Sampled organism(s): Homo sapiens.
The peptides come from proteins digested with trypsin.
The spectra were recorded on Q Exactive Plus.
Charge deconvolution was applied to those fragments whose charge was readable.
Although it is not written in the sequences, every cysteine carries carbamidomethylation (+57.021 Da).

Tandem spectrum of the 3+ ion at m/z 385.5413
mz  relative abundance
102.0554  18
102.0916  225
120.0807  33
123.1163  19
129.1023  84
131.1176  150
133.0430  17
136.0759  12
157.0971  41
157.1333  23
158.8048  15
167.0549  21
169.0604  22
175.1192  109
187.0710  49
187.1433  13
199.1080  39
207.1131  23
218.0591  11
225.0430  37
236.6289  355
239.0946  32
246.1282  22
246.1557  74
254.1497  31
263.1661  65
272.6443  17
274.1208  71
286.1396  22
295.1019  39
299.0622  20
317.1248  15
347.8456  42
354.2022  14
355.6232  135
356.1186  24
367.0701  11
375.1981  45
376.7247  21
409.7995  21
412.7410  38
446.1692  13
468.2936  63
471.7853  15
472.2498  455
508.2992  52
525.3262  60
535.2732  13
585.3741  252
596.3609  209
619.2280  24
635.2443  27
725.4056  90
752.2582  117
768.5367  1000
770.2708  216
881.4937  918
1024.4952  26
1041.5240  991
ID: LCGVEAPPRR
Confidence in the match: very high
Mods: only the fixed ones
Elemental formula: C48H83N17O14S
Precursor error: -0.5 ppm
Bond coverage: 7 of 9
Source protein: Sphingosine-1-phosphate phosphatase 1 (SGPP1, Q9BX95)
Position in protein: 26-35
Species: Homo sapiens
Residues whose order the peaks leave open: P7-R9
Assigned peaks:
imm. E 102.0554
int. GV-CO 129.1023
imm. C(cam) 133.0430
int. GV 157.0971
y1 175.1192
int. CG 218.0591
a2 246.1282
y4 2+ 263.1661
b2 274.1208
int. GVE 286.1396
int. CGV 317.1248
y9 3+ 347.8456
y6-H2O 2+ 354.2022
y7 2+ 412.7410
int. CGVE 446.1692
y4-NH3 508.2992
y4 525.3262
y5 596.3609
y6 725.4056
y8 881.4937
y9-NH3 1024.4952
y9 1041.5240